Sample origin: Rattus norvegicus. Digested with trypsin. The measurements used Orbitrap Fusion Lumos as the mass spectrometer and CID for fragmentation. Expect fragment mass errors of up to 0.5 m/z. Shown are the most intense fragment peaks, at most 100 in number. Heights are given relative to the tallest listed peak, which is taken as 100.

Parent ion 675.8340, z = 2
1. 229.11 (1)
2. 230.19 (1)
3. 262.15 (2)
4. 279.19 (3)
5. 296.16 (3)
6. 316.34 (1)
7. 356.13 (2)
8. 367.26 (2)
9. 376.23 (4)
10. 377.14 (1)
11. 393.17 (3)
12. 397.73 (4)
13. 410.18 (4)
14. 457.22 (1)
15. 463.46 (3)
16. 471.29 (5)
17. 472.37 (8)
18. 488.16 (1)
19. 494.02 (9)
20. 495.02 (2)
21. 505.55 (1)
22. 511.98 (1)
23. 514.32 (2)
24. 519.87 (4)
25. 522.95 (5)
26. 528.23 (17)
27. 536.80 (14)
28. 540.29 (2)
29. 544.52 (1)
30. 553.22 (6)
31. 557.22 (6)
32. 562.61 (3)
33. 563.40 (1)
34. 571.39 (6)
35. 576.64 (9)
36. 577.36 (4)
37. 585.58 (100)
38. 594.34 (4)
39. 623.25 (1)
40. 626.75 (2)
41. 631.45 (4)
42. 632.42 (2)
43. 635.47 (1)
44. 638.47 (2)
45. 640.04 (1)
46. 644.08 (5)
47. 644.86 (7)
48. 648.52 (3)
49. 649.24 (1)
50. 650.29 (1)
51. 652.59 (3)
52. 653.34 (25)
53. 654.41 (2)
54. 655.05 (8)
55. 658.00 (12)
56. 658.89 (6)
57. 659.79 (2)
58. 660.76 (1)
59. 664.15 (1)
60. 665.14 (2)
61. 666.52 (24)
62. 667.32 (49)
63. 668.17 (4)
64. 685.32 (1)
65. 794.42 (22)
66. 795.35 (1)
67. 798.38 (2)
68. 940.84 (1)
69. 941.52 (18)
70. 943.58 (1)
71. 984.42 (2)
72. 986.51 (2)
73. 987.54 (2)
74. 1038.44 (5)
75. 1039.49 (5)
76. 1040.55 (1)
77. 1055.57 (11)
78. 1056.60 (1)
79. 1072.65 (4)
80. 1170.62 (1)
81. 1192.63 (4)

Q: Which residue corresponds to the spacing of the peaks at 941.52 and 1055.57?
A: Gap of 114.05 observed, consistent with residue mass 114.04 for asparagine (N).

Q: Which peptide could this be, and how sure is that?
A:
  [TMT6plex]-HGEIQFNNY, 99%

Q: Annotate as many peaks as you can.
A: 279.19 = y2-NH3+; 296.16 = y2+; 367.26 = b1+; 393.17 = y3-NH3+; 410.18 = y3+; 528.23 = b7++; 540.29 = y4-NH3+; 553.22 = b3+; 557.22 = y4+; 585.58 = b8++; 666.52 = b4+; 794.42 = b5+; 795.35 = b5+ iso1; 798.38 = y6+; 941.52 = b6+; 1038.44 = b7-NH3+; 1055.57 = b7+; 1056.60 = b7+ iso1

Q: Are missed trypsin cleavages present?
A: It has none.

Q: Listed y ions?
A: y2, y3, y4 and y6.

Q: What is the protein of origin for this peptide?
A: ATP-binding cassette sub-family C member 2 (Abcc2, Q63120), residues 1293 to 1301 (other genes whose proteins hold it: 1).

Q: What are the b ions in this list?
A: b1, b3, b4, b5, b6, b7 and b8.